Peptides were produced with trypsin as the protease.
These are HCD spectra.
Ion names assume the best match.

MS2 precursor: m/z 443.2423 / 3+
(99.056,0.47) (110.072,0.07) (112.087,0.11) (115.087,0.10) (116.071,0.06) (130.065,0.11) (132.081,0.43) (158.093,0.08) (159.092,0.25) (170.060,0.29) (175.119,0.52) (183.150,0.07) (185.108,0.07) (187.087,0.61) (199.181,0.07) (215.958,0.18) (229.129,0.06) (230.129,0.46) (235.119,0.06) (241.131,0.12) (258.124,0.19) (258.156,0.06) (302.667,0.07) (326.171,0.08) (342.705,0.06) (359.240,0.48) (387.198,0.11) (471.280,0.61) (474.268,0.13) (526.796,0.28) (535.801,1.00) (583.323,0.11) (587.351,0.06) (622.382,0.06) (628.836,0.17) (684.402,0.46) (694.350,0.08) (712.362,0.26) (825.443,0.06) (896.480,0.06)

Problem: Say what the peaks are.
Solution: 175.119 -> y1 +R, 359.240 -> y3 +IA, 474.268 -> y4 +D, 587.351 -> y5 +I, 684.402 -> y6 +P, 342.705 -> y6 2+, 471.280 -> y8 2+ +TR, 535.801 -> y9 2+ +E, 628.836 -> y10 2+ +W, 258.124 -> b2 +AW, 158.093 -> y1-NH3, 229.129 -> y2-NH3, 526.796 -> y9-H2O 2+, 230.129 -> a2, 258.156 -> int TR, 326.171 -> int PID, 387.198 -> int ETR, 112.087 -> imm R-NH3, 159.092 -> imm W

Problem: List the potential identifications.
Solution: AWETRPIDIAR
P(correct): 0.99

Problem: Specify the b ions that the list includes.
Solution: b2.

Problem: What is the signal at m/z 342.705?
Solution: m/z 342.705 is identified as y6 2+, representing the last 6 residues (PIDIAR), charge 2+.